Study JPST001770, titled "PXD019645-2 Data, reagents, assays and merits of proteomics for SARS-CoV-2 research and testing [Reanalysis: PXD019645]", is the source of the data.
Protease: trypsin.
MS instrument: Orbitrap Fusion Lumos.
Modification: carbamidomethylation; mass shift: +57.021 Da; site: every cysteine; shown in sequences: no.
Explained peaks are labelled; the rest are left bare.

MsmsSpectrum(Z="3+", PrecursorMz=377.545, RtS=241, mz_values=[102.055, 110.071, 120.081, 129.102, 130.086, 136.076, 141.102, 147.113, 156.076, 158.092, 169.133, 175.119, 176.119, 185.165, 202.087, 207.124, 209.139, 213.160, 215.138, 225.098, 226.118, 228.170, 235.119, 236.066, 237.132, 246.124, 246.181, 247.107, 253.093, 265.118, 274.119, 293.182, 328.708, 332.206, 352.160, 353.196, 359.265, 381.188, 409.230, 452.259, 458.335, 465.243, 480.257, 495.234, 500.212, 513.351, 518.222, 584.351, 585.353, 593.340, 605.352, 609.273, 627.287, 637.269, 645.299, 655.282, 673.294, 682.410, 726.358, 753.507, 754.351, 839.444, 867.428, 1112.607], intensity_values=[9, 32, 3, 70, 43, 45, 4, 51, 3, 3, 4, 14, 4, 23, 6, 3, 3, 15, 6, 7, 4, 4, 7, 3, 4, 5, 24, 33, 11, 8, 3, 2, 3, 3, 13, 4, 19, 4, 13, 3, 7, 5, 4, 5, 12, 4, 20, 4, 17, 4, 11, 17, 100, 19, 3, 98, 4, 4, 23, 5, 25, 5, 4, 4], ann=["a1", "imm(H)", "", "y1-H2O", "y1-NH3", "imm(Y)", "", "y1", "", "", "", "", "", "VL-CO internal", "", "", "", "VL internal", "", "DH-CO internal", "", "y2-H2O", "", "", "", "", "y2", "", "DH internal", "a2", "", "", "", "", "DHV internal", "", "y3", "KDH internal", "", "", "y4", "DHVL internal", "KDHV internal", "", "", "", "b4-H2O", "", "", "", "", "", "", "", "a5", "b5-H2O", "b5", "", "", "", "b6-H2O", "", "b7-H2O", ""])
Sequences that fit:
1) EYKDHVLVK | secure, 99%
Modifications: none; Theoretical neutral mass: 1129.6132 Da; Matched intensity: 59%; Order not shown by the fragments: E1-H5